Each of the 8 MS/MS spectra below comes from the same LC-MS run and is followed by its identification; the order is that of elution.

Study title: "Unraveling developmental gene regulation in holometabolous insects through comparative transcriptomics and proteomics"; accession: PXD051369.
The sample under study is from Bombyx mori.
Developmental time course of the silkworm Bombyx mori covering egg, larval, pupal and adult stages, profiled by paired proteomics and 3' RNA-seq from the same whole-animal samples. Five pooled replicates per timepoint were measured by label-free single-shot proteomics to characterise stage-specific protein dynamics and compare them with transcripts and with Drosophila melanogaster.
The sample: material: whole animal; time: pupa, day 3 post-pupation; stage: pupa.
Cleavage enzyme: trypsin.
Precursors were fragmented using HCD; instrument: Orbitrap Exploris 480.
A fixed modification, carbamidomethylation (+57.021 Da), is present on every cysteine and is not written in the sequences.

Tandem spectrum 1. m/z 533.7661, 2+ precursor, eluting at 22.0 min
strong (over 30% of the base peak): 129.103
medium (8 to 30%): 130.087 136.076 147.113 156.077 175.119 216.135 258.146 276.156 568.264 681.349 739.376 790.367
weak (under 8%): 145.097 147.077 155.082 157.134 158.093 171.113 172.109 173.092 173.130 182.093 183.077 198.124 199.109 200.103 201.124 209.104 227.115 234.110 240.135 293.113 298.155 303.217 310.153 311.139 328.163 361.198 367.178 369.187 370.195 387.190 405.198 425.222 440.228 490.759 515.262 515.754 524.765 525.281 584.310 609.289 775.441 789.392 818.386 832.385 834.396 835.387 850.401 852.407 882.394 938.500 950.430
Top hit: QAQPTTAAAAH (confidence 99%)
Monoisotopic mass: 1065.5203 Da
Cleavages seen: 8 of 10
Measured neutral mass: 1065.518 Da
Residues whose order the peaks leave open: Q1-A2
Annotated peaks:
| m/z | ion |
|---|---|
| 156.077 | y1+ |
| 172.109 | a2+ |
| 182.093 | b2-H2O+ |
| 183.077 | b2-NH3+ |
| 200.103 | b2+ |
| 209.104 | y2-H2O+ |
| 227.115 | y2+ |
| 298.155 | y3+ |
| 310.153 | b3-H2O+ |
| 311.139 | b3-NH3+ |
| 328.163 | b3+ |
| 369.187 | y4+ |
| 370.195 | y8++ |
| 425.222 | b4+ |
| 440.228 | y5+ |
| 524.765 | parent-H2O++ |
| 609.289 | b6-H2O+ |
| 739.376 | y8+ |
| 850.401 | y9-NH3+ |

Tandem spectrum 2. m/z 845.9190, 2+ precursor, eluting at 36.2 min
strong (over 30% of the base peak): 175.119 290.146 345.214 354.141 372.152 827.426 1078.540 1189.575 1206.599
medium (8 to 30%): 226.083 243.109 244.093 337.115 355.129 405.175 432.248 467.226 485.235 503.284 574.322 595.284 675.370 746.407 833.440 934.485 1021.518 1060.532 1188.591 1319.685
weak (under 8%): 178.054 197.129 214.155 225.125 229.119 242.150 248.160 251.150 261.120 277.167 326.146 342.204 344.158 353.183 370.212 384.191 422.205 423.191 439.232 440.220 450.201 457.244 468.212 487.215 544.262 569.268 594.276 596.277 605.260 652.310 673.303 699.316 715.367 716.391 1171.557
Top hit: ENQLQGSTSATAASPTK (confidence 99%)
Monoisotopic mass: 1689.8170 Da
Cleavages seen: 14 of 16
Measured neutral mass: 1689.823 Da
Residues whose order the peaks leave open: E1-N2, T16-K17
Annotated peaks:
| m/z | ion |
|---|---|
| 214.155 | internal-QL-CO |
| 226.083 | b2-H2O+ |
| 242.150 | internal-QL |
| 243.109 | internal-NQ |
| 244.093 | b2+ |
| 248.160 | y2+ |
| 344.158 | a3+ |
| 345.214 | y3+ |
| 354.141 | b3-H2O+ |
| 355.129 | b3-NH3+ |
| 370.212 | internal-QLQ |
| 372.152 | b3+ |
| 432.248 | y4+ |
| 457.244 | a4+ |
| 467.226 | b4-H2O+ |
| 468.212 | b4-NH3+ |
| 485.235 | b4+ |
| 503.284 | y5+ |
| 574.322 | y6+ |
| 595.284 | b5-H2O+ |
| 652.310 | b6-H2O+ |
| 675.370 | y7+ |
| 715.367 | y15-H2O++ |
| 746.407 | y8+ |
| 833.440 | y9+ |
| 934.485 | y10+ |
| 1021.518 | y11+ |
| 1060.532 | y12-H2O+ |
| 1078.540 | y12+ |
| 1188.591 | y13-H2O+ |
| 1189.575 | y13-NH3+ |
| 1206.599 | y13+ |
| 1319.685 | y14+ |

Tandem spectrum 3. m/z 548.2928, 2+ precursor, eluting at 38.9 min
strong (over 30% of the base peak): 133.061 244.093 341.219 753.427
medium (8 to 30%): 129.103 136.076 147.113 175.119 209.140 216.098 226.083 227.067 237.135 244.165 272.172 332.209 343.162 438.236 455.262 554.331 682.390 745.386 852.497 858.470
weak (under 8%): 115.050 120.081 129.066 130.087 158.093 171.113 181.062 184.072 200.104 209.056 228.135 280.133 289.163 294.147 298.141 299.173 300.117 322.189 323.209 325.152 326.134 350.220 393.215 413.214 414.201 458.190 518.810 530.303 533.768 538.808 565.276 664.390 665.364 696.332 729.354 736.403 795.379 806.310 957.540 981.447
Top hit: DQVAQVNPPK (confidence 99%)
Monoisotopic mass: 1094.5720 Da
Cleavages seen: 8 of 9
Measured neutral mass: 1094.571 Da
Residues whose order the peaks leave open: D1-Q2
Annotated peaks:
| m/z | ion |
|---|---|
| 129.103 | y1-H2O+ |
| 130.087 | y1-NH3+ |
| 147.113 | y1+ |
| 171.113 | internal-VA |
| 200.104 | internal-AQ |
| 216.098 | a2+ |
| 226.083 | b2-H2O+ |
| 227.067 | b2-NH3+ |
| 228.135 | internal-QV |
| 244.093 | b2+ |
| 244.165 | y2+ |
| 299.173 | internal-QVA |
| 323.209 | y3-H2O+ |
| 325.152 | b3-H2O+ |
| 326.134 | b3-NH3+ |
| 341.219 | y3+ |
| 343.162 | b3+ |
| 413.214 | internal-AQVN |
| 414.201 | b4+ |
| 438.236 | y4-NH3+ |
| 455.262 | y4+ |
| 554.331 | y5+ |
| 665.364 | y6-NH3+ |
| 682.390 | y6+ |
| 736.403 | y7-NH3+ |
| 753.427 | y7+ |
| 852.497 | y8+ |

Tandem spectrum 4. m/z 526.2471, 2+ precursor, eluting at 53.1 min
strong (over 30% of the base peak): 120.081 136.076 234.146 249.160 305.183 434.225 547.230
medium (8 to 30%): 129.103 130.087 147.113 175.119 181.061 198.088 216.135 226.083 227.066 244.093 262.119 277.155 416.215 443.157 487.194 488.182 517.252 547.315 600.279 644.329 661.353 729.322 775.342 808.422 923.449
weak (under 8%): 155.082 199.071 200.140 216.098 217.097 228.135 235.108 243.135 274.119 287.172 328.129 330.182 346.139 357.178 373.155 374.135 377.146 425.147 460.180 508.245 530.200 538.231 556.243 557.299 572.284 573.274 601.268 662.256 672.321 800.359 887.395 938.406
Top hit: IYIDPCDR (confidence 99%)
Monoisotopic mass: 1050.4804 Da
Cleavages seen: 5 of 7
Measured neutral mass: 1050.480 Da
Residues whose order the peaks leave open: P5-D7
Annotated peaks:
| m/z | ion |
|---|---|
| 136.076 | immonium Y |
| 175.119 | y1+ |
| 249.160 | a2+ |
| 274.119 | y4++ |
| 277.155 | b2+ |
| 530.200 | y4-NH3+ |
| 547.230 | y4+ |
| 662.256 | y5+ |
| 775.342 | y6+ |
| 938.406 | y7+ |

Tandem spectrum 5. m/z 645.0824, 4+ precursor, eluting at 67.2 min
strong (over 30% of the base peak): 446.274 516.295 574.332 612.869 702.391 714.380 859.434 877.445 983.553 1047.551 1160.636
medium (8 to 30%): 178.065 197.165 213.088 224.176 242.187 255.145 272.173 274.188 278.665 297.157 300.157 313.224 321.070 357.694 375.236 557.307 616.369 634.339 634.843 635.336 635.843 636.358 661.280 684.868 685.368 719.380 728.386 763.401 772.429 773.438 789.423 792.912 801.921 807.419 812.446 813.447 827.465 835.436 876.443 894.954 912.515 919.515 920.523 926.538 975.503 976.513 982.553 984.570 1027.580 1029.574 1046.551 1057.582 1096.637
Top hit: KIHEILEGHPDVSFDASGAQATVR (confidence 99%)
Monoisotopic mass: 2576.2983 Da
Cleavages seen: 14 of 23
Measured neutral mass: 2576.300 Da
Residues whose order the peaks leave open: K1-I2, H3-G8, P10-D11, G18-A19, V23-R24
Annotated peaks:
| m/z | ion |
|---|---|
| 224.176 | b2-H2O+ |
| 242.187 | b2+ |
| 274.188 | y2+ |
| 278.665 | y5-H2O++ |
| 300.157 | internal-LEG |
| 375.236 | y3+ |
| 446.274 | y4+ |
| 557.307 | y5-NH3+ |
| 574.332 | y5+ |
| 635.336 | b11++ |
| 635.843 | b11++ iso1 |
| 661.280 | internal-PDVSFD |
| 684.868 | b12++ |
| 685.368 | y7-NH3+ |
| 702.391 | y7+ |
| 719.380 | b13-H2O++ |
| 728.386 | b13++ |
| 789.423 | y8+ |
| 792.912 | b14-H2O++ |
| 801.921 | b14++ |
| 859.434 | b15++ |
| 894.954 | b16++ |
| 920.523 | b8+ |
| 1057.582 | b9+ |

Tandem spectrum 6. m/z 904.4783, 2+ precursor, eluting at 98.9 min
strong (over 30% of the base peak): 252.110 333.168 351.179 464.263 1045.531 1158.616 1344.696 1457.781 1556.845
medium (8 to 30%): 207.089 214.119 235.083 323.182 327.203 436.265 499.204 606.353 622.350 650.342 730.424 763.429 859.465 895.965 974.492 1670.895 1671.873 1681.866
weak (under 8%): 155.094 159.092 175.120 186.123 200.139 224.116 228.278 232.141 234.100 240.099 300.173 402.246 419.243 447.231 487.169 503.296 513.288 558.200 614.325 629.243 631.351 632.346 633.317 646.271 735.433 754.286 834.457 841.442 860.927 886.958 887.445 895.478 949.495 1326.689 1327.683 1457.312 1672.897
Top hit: HNVLWIADEVQTGLGR (confidence 99%)
Monoisotopic mass: 1806.9377 Da
Cleavages seen: 14 of 15
Measured neutral mass: 1806.942 Da
Residues whose order the peaks leave open: G13-L14
Annotated peaks:
| m/z | ion |
|---|---|
| 159.092 | immonium W |
| 175.120 | y1+ |
| 186.123 | internal-NV-CO |
| 214.119 | internal-NV |
| 224.116 | a2+ |
| 232.141 | y2+ |
| 234.100 | b2-H2O+ |
| 235.083 | b2-NH3+ |
| 252.110 | b2+ |
| 300.173 | internal-LW |
| 323.182 | a3+ |
| 327.203 | internal-NVL |
| 333.168 | b3-H2O+ |
| 351.179 | b3+ |
| 402.246 | y4+ |
| 436.265 | a4+ |
| 464.263 | b4+ |
| 503.296 | y5+ |
| 614.325 | y6-NH3+ |
| 622.350 | a5+ |
| 631.351 | y6+ |
| 633.317 | b5-NH3+ |
| 650.342 | b5+ |
| 730.424 | y7+ |
| 735.433 | a6+ |
| 763.429 | b6+ |
| 834.457 | b7+ |
| 859.465 | y8+ |
| 895.478 | parent-H2O++ |
| 895.965 | parent-NH3++ |
| 949.495 | b8+ |
| 974.492 | y9+ |
| 1045.531 | y10+ |
| 1158.616 | y11+ |
| 1326.689 | y12-H2O+ |
| 1327.683 | y12-H2O+ iso1 |
| 1344.696 | y12+ |
| 1457.781 | y13+ |
| 1556.845 | y14+ |
| 1670.895 | y15+ |

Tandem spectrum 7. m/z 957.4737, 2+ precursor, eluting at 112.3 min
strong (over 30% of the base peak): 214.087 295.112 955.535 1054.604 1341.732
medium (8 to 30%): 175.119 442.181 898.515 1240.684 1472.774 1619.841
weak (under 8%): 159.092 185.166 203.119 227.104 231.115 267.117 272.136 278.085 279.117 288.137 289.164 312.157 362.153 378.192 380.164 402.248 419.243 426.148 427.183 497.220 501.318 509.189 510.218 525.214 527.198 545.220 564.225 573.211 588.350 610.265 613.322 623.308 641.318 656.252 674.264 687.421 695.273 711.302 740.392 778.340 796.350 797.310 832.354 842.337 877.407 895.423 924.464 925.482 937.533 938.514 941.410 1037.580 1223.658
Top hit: FM(+15.99)FMTWVGPNVSVINR (confidence 99%)
Monoisotopic mass: 1912.9328 Da
Cleavages seen: 13 of 15
Measured neutral mass: 1912.933 Da
Residues whose order the peaks leave open: F1-M2, P9-N10
Annotated peaks:
| m/z | ion |
|---|---|
| 159.092 | immonium W |
| 175.119 | y1+ |
| 231.115 | b2-CH4SO+ |
| 267.117 | a2+ |
| 272.136 | y2-NH3+ |
| 279.117 | internal-FM |
| 288.137 | internal-TW |
| 289.164 | y2+ |
| 295.112 | b2+ |
| 362.153 | internal-FMT-H2O |
| 380.164 | internal-FMT |
| 402.248 | y3+ |
| 442.181 | b3+ |
| 501.318 | y4+ |
| 527.198 | internal-M(+15.99)FMT |
| 588.350 | y5+ |
| 674.264 | b5+ |
| 687.421 | y6+ |
| 796.350 | b6-CH4SO+ |
| 842.337 | b6-H2O+ |
| 895.423 | b7-CH4SO+ |
| 898.515 | y8+ |
| 925.482 | parent-CH4SO++ |
| 937.533 | y9-H2O+ |
| 938.514 | y9-NH3+ |
| 941.410 | b7-H2O+ |
| 955.535 | y9+ |
| 1037.580 | y10-NH3+ |
| 1054.604 | y10+ |
| 1223.658 | y11-NH3+ |
| 1240.684 | y11+ |
| 1341.732 | y12+ |
| 1472.774 | y13+ |
| 1619.841 | y14+ |

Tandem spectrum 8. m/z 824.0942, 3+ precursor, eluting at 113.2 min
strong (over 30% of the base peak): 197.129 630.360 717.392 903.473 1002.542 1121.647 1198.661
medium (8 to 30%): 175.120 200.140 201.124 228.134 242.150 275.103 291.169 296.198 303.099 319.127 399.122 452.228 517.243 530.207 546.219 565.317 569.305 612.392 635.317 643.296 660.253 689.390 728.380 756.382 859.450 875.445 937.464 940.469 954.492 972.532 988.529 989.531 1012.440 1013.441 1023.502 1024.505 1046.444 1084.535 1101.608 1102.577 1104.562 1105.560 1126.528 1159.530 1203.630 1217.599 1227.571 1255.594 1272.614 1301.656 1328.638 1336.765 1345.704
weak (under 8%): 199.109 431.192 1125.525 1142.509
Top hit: FGNPTPETSDLLPVVWSPVTASR (confidence 90%)
Monoisotopic mass: 2469.2540 Da
Cleavages seen: 10 of 22
Measured neutral mass: 2469.261 Da
Residues whose order the peaks leave open: F1-T5, P6-D10, P18-S22
Annotated peaks:
| m/z | ion |
|---|---|
| 175.120 | y1+ |
| 197.129 | internal-PV |
| 199.109 | internal-PT |
| 201.124 | internal-VT |
| 296.198 | internal-PVV |
| 517.243 | b5+ |
| 630.360 | y6+ |
| 643.296 | internal-PETSDL |
| 717.392 | y7+ |
| 903.473 | y8+ |
| 1002.542 | y9+ |
| 1046.444 | b10+ |
| 1101.608 | y10+ |
| 1142.509 | b11-NH3+ |
| 1159.530 | b11+ |
| 1198.661 | y11+ |
| 1255.594 | b12-NH3+ |
| 1272.614 | b12+ |
Another precursor seems to contribute: LNHSPFNVNIEVDSNVASDAVVK [z=3] - b2+ 228.134, b4+ 452.228, y7+ 689.390, y10+ 989.531, b9+ 1023.502, y11+ 1104.562, y12+ 1203.630